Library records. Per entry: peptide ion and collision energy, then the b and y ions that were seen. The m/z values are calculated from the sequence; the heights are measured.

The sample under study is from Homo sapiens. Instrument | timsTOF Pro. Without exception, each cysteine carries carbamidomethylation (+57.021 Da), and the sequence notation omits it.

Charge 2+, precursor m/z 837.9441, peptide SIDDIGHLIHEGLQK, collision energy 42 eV
431.177 | 100.0 b4
445.277 | 88.5 y4
544.261 | 85.6 b5
601.283 | 39.4 b6
711.378 | 93.3 y6
738.342 | 76.0 b7
824.462 | 73.1 y7
851.426 | 82.7 b8
964.510 | 51.0 b9
1074.605 | 100.0 y9
1101.569 | 61.5 b10
1131.627 | 37.5 y10
1230.611 | 28.9 b11
1244.711 | 95.2 y11
1528.775 | 74.0 b14

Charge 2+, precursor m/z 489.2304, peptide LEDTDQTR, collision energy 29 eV
404.225 | 60.3 y3
519.252 | 15.4 y4
620.300 | 18.9 y5
735.327 | 100.0 y6
864.369 | 26.9 y7

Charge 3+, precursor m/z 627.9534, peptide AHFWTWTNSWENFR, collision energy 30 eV
356.172 | 73.1 b3
415.193 | 91.7 b6^2
436.230 | 93.5 y3
542.251 | 81.5 b4
565.273 | 100.0 y4
643.299 | 46.3 b5
751.352 | 77.8 y5
837.378 | 95.4 y12^2
838.384 | 63.9 y6
952.427 | 42.6 y7
1053.475 | 52.8 y8

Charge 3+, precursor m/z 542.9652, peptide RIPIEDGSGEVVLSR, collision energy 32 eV
262.151 | 36.5 y2
270.192 | 36.5 b2
375.235 | 39.2 y3
391.214 | 31.4 b7^2
474.303 | 100.0 y4
480.329 | 37.4 b4
573.372 | 25.5 y5
609.372 | 51.3 b5
702.414 | 44.5 y6
724.399 | 32.6 b6
759.436 | 56.7 y7
781.420 | 34.1 b7
846.468 | 17.8 y8
868.452 | 8.0 b8
903.489 | 30.0 y9
925.474 | 41.2 b9
1018.516 | 24.0 y10
1054.516 | 29.4 b10
1147.559 | 17.8 y11
1153.585 | 31.2 b11

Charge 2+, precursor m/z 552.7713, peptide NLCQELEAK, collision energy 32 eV
347.193 | 31.7 y3
388.165 | 61.6 b3
460.277 | 29.3 y4
589.319 | 47.6 y5
717.378 | 27.4 y6
758.350 | 45.7 b6
877.408 | 100.0 y7
887.393 | 57.3 b7
990.492 | 40.2 y8

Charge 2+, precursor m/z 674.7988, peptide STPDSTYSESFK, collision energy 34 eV
589.246 | 100.0 b6
597.288 | 53.5 y5
752.310 | 94.7 b7
760.351 | 94.7 y6
861.399 | 9.6 y7
1160.511 | 21.1 y10

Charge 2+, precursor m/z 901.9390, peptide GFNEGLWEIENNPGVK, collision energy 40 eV
319.140 | 56.2 b3
400.255 | 67.9 y4
448.183 | 58.4 b4
505.204 | 70.1 b5
514.298 | 30.7 y5
618.288 | 49.6 b6
628.341 | 100.0 y6
757.384 | 82.5 y7
804.367 | 57.7 b7
870.468 | 50.3 y8
933.410 | 32.1 b8
999.511 | 21.2 y9
1046.494 | 64.3 b9
1175.537 | 38.0 b10
1185.590 | 89.1 y10
1355.695 | 37.2 y12
1403.623 | 57.7 b12
1598.781 | 50.3 y14

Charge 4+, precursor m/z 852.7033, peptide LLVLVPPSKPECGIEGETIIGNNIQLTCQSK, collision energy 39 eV
326.244 | 43.4 b3
439.328 | 72.6 b4
538.396 | 41.1 b5
688.354 | 100.0 y12^2
736.366 | 77.1 y6
744.896 | 86.3 y13^2
864.424 | 39.4 y7
888.451 | 50.9 y16^2
977.508 | 49.1 y8
1205.594 | 62.3 y10
1262.616 | 44.0 y11

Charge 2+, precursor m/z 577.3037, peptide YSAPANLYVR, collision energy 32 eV
437.251 | 30.4 y3
550.335 | 46.5 y4
664.378 | 64.4 y5
717.357 | 19.6 b7
735.415 | 47.8 y6
832.468 | 100.0 y7
903.505 | 43.0 y8
979.488 | 32.2 b9
990.537 | 27.4 y9

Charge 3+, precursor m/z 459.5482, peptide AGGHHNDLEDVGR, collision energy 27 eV
323.146 | 23.3 b4
331.209 | 59.4 y3
446.236 | 100.0 y4
460.205 | 26.5 b5
523.718 | 44.8 b10^2
527.749 | 63.5 y9^2
574.248 | 17.8 b6
575.278 | 72.6 y5
653.300 | 47.0 y12^2
688.362 | 31.5 y6
689.275 | 31.1 b7
802.359 | 50.2 b8
803.389 | 20.1 y7
917.432 | 34.7 y8
1054.491 | 34.7 y9
1191.550 | 40.2 y10

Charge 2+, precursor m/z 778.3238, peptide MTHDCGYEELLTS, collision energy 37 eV
433.266 | 95.6 y4
702.233 | 100.0 b6
865.297 | 62.2 b7
994.339 | 95.6 b8
1123.382 | 64.5 b9
1236.466 | 10.0 b10
1323.552 | 60.0 y11
1349.550 | 64.5 b11